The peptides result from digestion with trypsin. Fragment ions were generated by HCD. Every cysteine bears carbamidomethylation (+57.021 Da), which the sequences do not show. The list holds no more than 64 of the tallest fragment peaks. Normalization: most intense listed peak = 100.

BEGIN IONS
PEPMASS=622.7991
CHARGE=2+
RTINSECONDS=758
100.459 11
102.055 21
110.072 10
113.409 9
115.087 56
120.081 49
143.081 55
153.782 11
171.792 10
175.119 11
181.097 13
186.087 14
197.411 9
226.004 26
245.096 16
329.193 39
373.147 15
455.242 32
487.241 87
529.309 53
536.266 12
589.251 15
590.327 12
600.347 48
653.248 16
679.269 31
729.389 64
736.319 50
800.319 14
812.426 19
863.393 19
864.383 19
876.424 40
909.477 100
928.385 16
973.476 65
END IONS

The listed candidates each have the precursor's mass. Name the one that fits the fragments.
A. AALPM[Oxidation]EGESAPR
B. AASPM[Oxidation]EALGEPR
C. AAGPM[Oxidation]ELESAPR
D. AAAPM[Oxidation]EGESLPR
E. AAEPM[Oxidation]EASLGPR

(E)
The counts of b and y ions that match are 2 for A, 2 for B, 2 for C, 2 for D and 9 for E.

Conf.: 0.99
Assignments:
mz,ion
102.06,imm E
115.09,a2
143.08,b2
175.12,y1
245.10,int. PM[Oxidation]
329.19,y3
455.24,y9-CH4SO²⁺
487.24,y9²⁺
529.31,y5
600.35,y6
729.39,y7
812.43,y8-CH4SO
876.42,y8
909.48,y9-CH4SO
973.48,y9